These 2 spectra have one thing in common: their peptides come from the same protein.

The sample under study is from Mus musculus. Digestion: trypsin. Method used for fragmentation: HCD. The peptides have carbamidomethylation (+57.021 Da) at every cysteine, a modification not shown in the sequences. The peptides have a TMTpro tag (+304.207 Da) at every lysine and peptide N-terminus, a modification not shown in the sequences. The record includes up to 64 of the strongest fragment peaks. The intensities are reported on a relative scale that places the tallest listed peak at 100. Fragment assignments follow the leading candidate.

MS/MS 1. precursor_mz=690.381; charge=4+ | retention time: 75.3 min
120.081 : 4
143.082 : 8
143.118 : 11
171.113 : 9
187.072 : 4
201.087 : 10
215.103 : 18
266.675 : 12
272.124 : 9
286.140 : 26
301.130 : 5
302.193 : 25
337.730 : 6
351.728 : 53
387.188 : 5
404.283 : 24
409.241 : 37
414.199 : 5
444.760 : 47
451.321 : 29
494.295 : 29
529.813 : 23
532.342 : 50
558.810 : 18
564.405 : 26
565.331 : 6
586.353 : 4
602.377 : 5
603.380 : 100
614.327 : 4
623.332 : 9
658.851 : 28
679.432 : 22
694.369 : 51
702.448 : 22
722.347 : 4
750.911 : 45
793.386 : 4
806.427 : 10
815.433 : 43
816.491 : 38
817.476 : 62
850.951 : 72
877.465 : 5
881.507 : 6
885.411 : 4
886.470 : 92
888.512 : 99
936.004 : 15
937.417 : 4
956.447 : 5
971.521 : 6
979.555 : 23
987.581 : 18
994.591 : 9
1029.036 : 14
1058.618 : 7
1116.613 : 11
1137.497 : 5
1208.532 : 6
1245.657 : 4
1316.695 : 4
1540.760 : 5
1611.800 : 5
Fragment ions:
* 143.082 = internal-AA
* 143.118 = internal-AV-CO
* 171.113 = internal-AV
* 187.072 = internal-DA
* 201.087 = internal-AE
* 215.103 = internal-VD
* 272.124 = internal-AAE
* 286.140 = internal-AVD
* 301.130 = internal-HY
* 404.283 = b1
* 414.199 = internal-QAVD
* 451.321 = y1
* 532.342 = b2
* 558.810 = y6^2+
* 564.405 = y2
* 586.353 = b3-NH3
* 603.380 = b3
* 614.327 = y7-H2O^2+
* 623.332 = y7^2+
* 658.851 = y8^2+
* 679.432 = y3
* 694.369 = y9^2+
* 702.448 = b4
* 750.911 = y10^2+
* 806.427 = y11-H2O^2+
* 815.433 = y11^2+
* 816.491 = y4
* 817.476 = b5
* 850.951 = y12^2+
* 877.465 = y13-H2O^2+
* 886.470 = y13^2+
* 888.512 = b6
* 936.004 = y14^2+
* 971.521 = y15^2+
* 979.555 = y5
* 987.581 = b7
* 1029.036 = y16^2+
* 1058.618 = b8
* 1116.613 = y6
* 1245.657 = y7
* 1316.695 = y8
Sequence: VQAVDAVAAELAAEHYHDIK
Match probability: 0.99

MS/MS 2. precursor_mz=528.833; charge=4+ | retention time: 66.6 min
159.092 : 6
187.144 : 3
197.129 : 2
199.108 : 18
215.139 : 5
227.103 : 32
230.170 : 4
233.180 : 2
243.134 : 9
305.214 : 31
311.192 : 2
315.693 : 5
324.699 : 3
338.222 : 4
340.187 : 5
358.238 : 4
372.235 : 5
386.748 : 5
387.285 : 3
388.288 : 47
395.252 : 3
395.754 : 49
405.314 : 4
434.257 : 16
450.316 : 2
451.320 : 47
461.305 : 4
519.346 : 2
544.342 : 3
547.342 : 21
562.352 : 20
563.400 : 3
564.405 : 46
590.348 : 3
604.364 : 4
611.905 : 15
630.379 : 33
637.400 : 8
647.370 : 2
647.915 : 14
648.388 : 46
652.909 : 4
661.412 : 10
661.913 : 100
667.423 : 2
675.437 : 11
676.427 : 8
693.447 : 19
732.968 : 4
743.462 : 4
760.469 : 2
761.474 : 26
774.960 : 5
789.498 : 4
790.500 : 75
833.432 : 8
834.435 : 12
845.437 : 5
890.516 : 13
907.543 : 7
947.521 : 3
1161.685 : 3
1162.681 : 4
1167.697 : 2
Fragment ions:
* 187.144 = internal-LT-CO
* 197.129 = internal-LT-H2O
* 199.108 = internal-PE-CO
* 215.139 = internal-LT
* 227.103 = internal-PE
* 243.134 = internal-LE
* 305.214 = whole tag
* 338.222 = y3-H2O^2+
* 340.187 = internal-PEL
* 386.748 = y4-H2O^2+
* 395.754 = y4^2+
* 434.257 = b1
* 451.320 = y1
* 519.346 = a2
* 544.342 = internal-EK-H2O
* 547.342 = b2
* 562.352 = internal-EK
* 564.405 = y2
* 611.905 = y5^2+
* 630.379 = b3-H2O
* 648.388 = b3
* 652.909 = b6-H2O^2+
* 661.913 = b6^2+
* 667.423 = y6-H2O^2+
* 675.437 = y3-H2O
* 676.427 = y6^2+
* 693.447 = y3
* 732.968 = y7^2+
* 743.462 = b4-H2O
* 761.474 = b4
* 774.960 = b8^2+
* 790.500 = y4
* 890.516 = b5
Sequence: ELTLEKPELK
Match probability: 0.99

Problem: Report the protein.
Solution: Spectrin beta chain (Sptbn2, Q68FG2).